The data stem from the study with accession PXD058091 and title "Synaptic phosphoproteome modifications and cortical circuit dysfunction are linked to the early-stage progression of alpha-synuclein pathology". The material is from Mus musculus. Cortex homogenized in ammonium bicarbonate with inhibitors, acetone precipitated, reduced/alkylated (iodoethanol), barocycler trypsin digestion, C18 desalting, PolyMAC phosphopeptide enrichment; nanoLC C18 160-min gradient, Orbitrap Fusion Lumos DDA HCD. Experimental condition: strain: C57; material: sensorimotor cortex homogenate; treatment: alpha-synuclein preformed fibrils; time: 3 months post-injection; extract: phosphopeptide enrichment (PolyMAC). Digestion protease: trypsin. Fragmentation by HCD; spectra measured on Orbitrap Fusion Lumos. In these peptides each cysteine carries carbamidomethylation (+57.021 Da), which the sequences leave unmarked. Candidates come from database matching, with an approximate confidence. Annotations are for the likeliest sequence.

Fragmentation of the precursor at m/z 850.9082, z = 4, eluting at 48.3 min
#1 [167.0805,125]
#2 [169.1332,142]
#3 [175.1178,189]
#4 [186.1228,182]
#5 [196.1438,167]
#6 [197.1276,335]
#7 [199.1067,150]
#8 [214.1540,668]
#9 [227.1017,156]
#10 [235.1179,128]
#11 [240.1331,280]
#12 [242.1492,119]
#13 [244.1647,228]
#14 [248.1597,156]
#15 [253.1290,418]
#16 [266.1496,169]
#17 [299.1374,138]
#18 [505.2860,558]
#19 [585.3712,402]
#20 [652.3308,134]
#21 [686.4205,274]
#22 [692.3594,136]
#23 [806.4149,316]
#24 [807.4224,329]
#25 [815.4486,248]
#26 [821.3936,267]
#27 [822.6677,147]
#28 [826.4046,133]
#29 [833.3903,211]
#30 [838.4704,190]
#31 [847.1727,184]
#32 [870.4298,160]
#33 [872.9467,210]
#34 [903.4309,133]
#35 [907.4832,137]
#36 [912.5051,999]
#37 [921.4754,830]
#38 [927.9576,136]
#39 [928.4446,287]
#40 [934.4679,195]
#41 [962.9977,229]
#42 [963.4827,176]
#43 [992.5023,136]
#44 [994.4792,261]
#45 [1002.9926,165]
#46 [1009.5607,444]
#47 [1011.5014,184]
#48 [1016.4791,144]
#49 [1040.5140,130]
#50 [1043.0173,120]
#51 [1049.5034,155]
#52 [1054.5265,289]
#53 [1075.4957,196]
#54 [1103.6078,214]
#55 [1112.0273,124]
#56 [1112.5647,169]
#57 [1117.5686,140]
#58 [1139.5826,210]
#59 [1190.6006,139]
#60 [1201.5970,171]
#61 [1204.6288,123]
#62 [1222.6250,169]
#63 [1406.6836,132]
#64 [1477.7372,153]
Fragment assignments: 169.1332 = a2, 175.1178 = y1, 186.1228 = y3-H2O++, 197.1276 = b2, 242.1492 = internal AIG, 266.1496 = b3-H3PO4, 505.2860 = y9++, 585.3712 = y5, 686.4205 = y6, 815.4486 = y7, 826.4046 = precursor-H3PO4++++, 912.5051 = y8, 927.9576 = b18++, 963.4827 = b19++, 994.4792 = y19-H2O++, 1002.9926 = y20-H3PO4++, 1009.5607 = y9, 1016.4791 = b9, 1103.6078 = b11-H3PO4, 1201.5970 = b11, 1406.6836 = y27++
Possible identities:
* VPS[Phospho]PKQDAIGKPPPSSTSAGNQS[Phospho]PPETPVLTR, probability 0.70
* VPS[Phospho]PKQDAIGKPPPSSTS[Phospho]AGNQSPPETPVLTR, probability 0.05
* VPS[Phospho]PKQDAIGKPPPSS[Phospho]TSAGNQSPPETPVLTR, probability 0.05
* VPS[Phospho]PKQDAIGKPPPS[Phospho]STSAGNQSPPETPVLTR, probability 0.05
The peaks do not settle the modification site.
Protein: Protein kinase C binding protein 1 (Zmynd8, Q80Y82) | Position in protein: 761-792 | Observed mass: 3399.604 Da